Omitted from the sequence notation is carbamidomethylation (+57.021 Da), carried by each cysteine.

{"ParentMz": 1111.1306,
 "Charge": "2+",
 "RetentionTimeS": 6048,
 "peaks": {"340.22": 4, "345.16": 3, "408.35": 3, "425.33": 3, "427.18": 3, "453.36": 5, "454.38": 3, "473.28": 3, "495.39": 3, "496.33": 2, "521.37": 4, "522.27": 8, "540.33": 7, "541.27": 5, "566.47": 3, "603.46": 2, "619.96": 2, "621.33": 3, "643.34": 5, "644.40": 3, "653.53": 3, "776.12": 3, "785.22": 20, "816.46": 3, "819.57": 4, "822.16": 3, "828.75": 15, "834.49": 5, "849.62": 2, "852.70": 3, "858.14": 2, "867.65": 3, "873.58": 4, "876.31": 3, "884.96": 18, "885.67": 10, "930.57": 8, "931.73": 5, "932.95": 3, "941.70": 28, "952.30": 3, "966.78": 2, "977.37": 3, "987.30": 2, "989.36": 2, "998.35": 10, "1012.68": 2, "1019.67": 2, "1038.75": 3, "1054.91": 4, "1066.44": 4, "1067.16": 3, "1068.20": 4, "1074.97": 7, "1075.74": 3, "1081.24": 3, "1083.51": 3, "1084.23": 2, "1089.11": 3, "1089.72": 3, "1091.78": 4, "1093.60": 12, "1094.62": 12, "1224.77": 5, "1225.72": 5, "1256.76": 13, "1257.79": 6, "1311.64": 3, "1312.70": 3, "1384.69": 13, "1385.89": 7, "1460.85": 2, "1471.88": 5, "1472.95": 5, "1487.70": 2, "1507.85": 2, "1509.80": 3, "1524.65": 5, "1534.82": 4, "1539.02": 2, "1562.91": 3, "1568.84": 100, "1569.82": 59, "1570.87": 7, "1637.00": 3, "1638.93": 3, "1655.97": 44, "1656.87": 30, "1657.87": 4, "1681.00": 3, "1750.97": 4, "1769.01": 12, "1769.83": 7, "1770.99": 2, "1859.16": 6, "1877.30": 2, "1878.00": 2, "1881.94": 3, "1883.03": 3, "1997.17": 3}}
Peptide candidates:
* LLIILSPSGAYYGGETLKPTK [99%]
Modifications: none
Error: +2.7 ppm
Matched intensity: 68%
Bond coverage: 15 of 20
Protein match: Probable branched-chain-amino-acid aminotransferase (ilvE, P63512)
Location: 157-177
Measured neutral mass: 2220.247 Da
Annotation:
345.16  y3
473.28  y4
816.46  y7
873.58  y8
930.57  y9
1093.60  y10
1256.76  y11
1384.69  y13
1471.88  y14
1568.84  y15
785.22  y15 2+
1655.97  y16
828.75  y16 2+
1769.01  y17
884.96  y17 2+
1881.94  y18
941.70  y18 2+
998.35  y19 2+
340.22  b3
453.36  b4
566.47  b5
653.53  b6
1534.82  b15
1638.93  y16-NH3
1750.97  y17-H2O
819.57  b8-H2O
1859.16  b18-H2O
425.33  a4
931.73  y9 isotope
1257.79  y11 isotope
1385.89  y13 isotope
1472.95  y14 isotope
1569.82  y15 isotope
1656.87  y16 isotope
1769.83  y17 isotope
1883.03  y18 isotope

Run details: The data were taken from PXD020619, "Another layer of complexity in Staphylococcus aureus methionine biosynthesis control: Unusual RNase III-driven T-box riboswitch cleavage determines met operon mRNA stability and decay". Organism: Staphylococcus aureus subsp. aureus str. Newman. Digestion: trypsin. The data were collected using CID fragmentation. MS2 resolution: low (0.5 m/z tolerance).